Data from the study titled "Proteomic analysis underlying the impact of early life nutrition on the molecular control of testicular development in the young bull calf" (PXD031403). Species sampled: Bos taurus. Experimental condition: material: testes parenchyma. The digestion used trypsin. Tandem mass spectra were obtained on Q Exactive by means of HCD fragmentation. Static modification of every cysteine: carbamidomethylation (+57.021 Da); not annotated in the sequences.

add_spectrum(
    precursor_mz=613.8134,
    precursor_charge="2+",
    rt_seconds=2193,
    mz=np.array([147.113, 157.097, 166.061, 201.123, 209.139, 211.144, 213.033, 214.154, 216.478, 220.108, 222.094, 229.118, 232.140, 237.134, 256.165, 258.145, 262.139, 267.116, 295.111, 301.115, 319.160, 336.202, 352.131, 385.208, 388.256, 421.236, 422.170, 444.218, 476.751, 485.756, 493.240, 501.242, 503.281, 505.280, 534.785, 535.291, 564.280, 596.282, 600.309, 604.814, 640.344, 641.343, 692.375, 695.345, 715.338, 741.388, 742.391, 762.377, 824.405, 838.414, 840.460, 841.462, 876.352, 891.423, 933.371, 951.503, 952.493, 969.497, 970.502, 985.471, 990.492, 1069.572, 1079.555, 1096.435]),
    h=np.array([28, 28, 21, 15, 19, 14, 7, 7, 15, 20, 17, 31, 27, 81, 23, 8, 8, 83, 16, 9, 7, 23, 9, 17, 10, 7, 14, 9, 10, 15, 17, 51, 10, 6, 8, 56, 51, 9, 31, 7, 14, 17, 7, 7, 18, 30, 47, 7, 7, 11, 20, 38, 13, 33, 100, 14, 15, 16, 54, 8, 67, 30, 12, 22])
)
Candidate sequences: {"VHVEQVLCDK": "very high, 99%"}
Mods: only the fixed ones; Mass error: -0.2 ppm; Share of listed intensity explained: 23%; Measured neutral mass: 1225.612 Da; Residues the ladder does not order: Q5-V6
Labelled peaks:
147.11  y1
209.14  a2
237.13  b2
262.14  y2
336.20  b3
422.17  y3
564.28  y9^2
692.38  b6
762.38  y6
891.42  y7
990.49  y8
Probable co-eluting peptide: GVVEVTHDLQK, charge 2, m/z 612.83; its peaks: b2 157.10, b3 256.17, b4 385.21, y3 388.26, y4 503.28, y5 640.34, y6 741.39, y7 840.46, y8 969.50